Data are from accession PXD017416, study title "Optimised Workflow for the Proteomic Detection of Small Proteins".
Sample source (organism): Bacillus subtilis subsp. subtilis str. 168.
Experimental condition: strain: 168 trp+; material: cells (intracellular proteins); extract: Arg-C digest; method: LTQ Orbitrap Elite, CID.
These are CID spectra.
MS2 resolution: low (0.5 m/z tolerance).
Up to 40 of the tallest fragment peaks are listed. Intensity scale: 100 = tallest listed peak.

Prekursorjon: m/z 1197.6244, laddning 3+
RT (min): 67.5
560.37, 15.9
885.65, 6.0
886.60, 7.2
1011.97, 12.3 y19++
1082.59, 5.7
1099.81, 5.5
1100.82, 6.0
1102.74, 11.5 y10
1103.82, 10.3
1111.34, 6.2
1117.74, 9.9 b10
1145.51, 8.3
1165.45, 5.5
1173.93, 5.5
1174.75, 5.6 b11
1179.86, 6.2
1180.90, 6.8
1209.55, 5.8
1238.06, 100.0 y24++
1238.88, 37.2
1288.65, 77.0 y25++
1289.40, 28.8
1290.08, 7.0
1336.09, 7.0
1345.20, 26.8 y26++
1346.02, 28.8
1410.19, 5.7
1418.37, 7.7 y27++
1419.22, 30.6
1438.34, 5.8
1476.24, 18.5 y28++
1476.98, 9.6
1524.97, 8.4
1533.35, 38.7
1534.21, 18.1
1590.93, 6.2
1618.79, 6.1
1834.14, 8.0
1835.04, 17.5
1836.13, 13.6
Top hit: ELNGLNDFLTGPNAIAFSTEDVVAPAKVLNDFAK (prob. 0.90)
Mods: none
Error: +5.8 ppm
Matched intensity: 42%
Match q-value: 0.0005
Taxon: Bacillus subtilis
Observed mass: 3589.851 Da
Residues the ladder does not order: E1-N6, P12-I15, A16-A24, P25-K34